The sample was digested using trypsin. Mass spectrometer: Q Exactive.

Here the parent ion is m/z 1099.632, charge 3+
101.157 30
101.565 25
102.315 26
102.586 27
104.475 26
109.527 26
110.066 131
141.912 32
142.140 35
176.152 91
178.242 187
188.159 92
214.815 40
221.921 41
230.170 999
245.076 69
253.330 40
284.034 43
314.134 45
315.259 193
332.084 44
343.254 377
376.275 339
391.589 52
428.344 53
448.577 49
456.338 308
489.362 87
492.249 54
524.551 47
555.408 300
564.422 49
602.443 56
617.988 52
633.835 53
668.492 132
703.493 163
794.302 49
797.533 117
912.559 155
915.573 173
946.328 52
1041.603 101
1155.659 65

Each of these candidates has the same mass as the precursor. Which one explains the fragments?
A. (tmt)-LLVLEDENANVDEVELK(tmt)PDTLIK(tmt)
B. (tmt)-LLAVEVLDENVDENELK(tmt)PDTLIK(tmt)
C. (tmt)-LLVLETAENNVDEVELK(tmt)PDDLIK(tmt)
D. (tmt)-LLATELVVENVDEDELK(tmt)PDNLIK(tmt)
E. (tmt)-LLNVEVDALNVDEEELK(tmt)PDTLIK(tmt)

A; (tmt)-LLVLEDENANVDEVELK(tmt)PDTLIK(tmt). Matched b and y ions by option: 13 for A, 7 for B, 8 for C, 5 for D and 7 for E.

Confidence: secure
Peak assignments: 230.17 (cleaved tag) | 245.08 (ED internal) | 314.13 (PDT internal) | 315.26 (a1) | 343.25 (b1) | 376.28 (y1) | 428.34 (a2) | 456.34 (b2) | 489.36 (y2) | 555.41 (b3) | 602.44 (y3) | 668.49 (b4) | 703.49 (y4) | 797.53 (b5) | 912.56 (b6) | 915.57 (y6) | 1041.60 (b7) | 1155.66 (b8)